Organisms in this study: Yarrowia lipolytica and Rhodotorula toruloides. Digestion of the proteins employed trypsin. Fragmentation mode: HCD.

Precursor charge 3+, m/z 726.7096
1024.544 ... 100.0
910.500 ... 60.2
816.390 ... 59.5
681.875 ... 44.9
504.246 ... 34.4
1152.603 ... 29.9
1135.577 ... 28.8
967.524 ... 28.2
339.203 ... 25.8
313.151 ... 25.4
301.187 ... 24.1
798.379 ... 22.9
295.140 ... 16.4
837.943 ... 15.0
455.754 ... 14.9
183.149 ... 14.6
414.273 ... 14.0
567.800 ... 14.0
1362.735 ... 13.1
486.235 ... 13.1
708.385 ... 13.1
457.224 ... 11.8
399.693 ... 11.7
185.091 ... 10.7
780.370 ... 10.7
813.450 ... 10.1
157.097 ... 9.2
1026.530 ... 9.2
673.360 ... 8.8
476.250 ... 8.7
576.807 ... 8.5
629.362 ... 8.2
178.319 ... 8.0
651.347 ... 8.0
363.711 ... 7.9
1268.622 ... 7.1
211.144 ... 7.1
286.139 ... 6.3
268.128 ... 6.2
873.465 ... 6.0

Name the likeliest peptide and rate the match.
PSTFAPSQPLQGGPSPSQLGPK - 99%

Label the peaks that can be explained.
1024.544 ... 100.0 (y11)
910.500 ... 60.2 (y9)
816.390 ... 59.5 (b8)
681.875 ... 44.9 (y14++)
504.246 ... 34.4 (b5)
1152.603 ... 29.9 (y12)
1135.577 ... 28.8 (y12-NH3)
967.524 ... 28.2 (y10)
339.203 ... 25.8 (int QPL)
313.151 ... 25.4 (int PSQ)
301.187 ... 24.1 (y3)
798.379 ... 22.9 (b8-H2O)
295.140 ... 16.4 (int PSQ-H2O)
837.943 ... 15.0 (y17++)
455.754 ... 14.9 (y9++)
183.149 ... 14.6 (int PL-CO)
414.273 ... 14.0 (y4)
567.800 ... 14.0 (y12-H2O++)
1362.735 ... 13.1 (y14)
486.235 ... 13.1 (b5-H2O)
708.385 ... 13.1 (none)
457.224 ... 11.8 (none)
399.693 ... 11.7 (none)
185.091 ... 10.7 (b2)
780.370 ... 10.7 (none)
813.450 ... 10.1 (y8)
157.097 ... 9.2 (a2)
1026.530 ... 9.2 (b10)
673.360 ... 8.8 (y14-NH3++)
476.250 ... 8.7 (a5)
576.807 ... 8.5 (y12++)
629.362 ... 8.2 (y6)
178.319 ... 8.0 (none)
651.347 ... 8.0 (int PSQPLQ)
363.711 ... 7.9 (y7++)
1268.622 ... 7.1 (b13)
211.144 ... 7.1 (int PL)
286.139 ... 6.3 (b3)
268.128 ... 6.2 (b3-H2O)
873.465 ... 6.0 (y18++)

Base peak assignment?
Ion y11 is the peak at m/z 1024.544: the last 11 residues (GGPSPSQLGPK), charge 1+.

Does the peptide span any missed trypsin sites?
It has none.

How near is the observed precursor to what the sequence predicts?
-2.2 ppm, based on a calculated m/z of 726.7112.